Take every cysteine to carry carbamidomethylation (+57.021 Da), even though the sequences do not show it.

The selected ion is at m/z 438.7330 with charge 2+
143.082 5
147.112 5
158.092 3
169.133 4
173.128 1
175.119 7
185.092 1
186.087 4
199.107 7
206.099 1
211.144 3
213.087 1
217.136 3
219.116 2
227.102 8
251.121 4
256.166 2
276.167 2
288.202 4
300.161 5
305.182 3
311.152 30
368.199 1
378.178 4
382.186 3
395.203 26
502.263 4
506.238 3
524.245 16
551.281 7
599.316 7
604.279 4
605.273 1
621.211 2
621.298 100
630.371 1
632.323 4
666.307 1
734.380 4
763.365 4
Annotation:
y5	621.30
y5^2	311.15
y3	395.20
y4	524.25
internal-PE	227.10
y1	175.12
internal-PE-28	199.11
b2	143.08
y3-17	378.18
y6	734.38
y4-18	506.24
y1-17	158.09
internal-IP	211.14
b3	256.17
Sequences that fit: {"AAIPEYGR": "99%"}
Chemical formula: C39H61N11O12; Error: +1.5 ppm; Bonds covered: 5 of 7; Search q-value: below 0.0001; Protein: Uncharacterized protein (B9G79_05660, A0A1Z3N6I4); Residues: 151-158; Measured neutral mass: 875.451 Da; Residues the ladder does not order: Y6-G7

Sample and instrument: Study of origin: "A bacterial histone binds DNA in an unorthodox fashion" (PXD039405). Sample conditions: organism: Bdellovibrio bacteriovorus; material: cells; extract: whole cell extract; method: Q Exactive, HCD, 120 min gradient. The protease here was trypsin. Precursors were fragmented using HCD.